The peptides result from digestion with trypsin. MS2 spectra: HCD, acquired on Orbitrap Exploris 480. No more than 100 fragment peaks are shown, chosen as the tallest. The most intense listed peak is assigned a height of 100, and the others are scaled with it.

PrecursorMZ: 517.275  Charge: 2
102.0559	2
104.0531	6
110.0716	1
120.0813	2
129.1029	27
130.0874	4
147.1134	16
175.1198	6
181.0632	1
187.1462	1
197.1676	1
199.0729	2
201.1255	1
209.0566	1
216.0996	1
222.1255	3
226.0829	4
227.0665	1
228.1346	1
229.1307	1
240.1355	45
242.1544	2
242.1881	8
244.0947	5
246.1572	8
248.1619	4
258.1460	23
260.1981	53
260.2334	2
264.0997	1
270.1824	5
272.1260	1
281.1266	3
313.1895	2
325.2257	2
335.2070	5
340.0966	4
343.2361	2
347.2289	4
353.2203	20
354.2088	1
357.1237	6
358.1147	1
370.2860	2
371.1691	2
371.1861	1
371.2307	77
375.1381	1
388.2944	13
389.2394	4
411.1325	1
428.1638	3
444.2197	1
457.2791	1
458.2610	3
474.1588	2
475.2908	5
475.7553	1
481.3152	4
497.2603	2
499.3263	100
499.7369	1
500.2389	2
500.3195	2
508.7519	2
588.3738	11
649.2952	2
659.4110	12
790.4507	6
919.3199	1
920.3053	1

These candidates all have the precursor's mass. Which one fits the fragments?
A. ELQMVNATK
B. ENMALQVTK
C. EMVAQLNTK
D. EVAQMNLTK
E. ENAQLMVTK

B: ENMALQVTK. Matching the b and y ions to the spectrum gives 3 for A, 9 for B, 3 for C, 3 for D and 5 for E.

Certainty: 0.99
Peaks accounted for:
ion	m/z
y1+	147.1134
y2+	248.1619
y3+	347.2289
y4+	475.2908
y5+	588.3738
y6+	659.4110
y7+	790.4507
b2+	244.0947
b3+	375.1381
y1-H2O+	129.1029
y1-NH3+	130.0874
y4-H2O+	457.2791
y4-NH3+	458.2610
b2-H2O+	226.0829
b2-NH3+	227.0665
b3-H2O+	357.1237
b4-H2O+	428.1638
a1+	102.0559
a2+	216.0996
precursor-NH3++	508.7519
immonium M	104.0531